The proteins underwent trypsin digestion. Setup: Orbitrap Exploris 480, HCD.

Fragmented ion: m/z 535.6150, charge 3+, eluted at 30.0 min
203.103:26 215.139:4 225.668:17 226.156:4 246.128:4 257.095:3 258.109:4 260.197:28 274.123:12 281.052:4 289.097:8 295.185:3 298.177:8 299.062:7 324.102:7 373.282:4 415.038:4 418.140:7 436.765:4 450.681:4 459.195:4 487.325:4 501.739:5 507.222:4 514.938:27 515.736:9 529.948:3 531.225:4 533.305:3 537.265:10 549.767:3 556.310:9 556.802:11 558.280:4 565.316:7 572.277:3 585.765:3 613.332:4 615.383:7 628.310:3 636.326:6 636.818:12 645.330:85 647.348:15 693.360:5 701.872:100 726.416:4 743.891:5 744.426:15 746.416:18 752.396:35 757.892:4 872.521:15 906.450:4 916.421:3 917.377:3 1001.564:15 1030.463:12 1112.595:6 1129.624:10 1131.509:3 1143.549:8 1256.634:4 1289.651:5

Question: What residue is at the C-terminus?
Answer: K, that is, lysine.

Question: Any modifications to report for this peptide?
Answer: Yes, list carbamidomethylation on C4.

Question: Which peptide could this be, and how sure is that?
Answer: TTLC(+57.02)QEKEQNILK
Estimated confidence: almost certain, 99%

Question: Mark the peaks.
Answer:
* 203.103 = b2
* 215.139 = TL internal
* 246.128 = LC(+57.02)-CO internal
* 258.109 = QE internal
* 260.197 = y2
* 274.123 = LC(+57.02) internal
* 289.097 = C(+57.02)Q internal
* 298.177 = b3-H2O
* 373.282 = y3
* 418.140 = C(+57.02)QE internal
* 436.765 = y7++
* 487.325 = y4
* 531.225 = LC(+57.02)QE internal
* 556.310 = y9-H2O++
* 556.802 = y9-NH3++
* 565.316 = y9++
* 615.383 = y5
* 636.326 = y10-H2O++
* 636.818 = y10-NH3++
* 645.330 = y10++
* 693.360 = y11-NH3++
* 701.872 = y11++
* 726.416 = y6-H2O
* 744.426 = y6
* 752.396 = y12++
* 872.521 = y7
* 1001.564 = y8
* 1112.595 = y9-NH3
* 1129.624 = y9
* 1289.651 = y10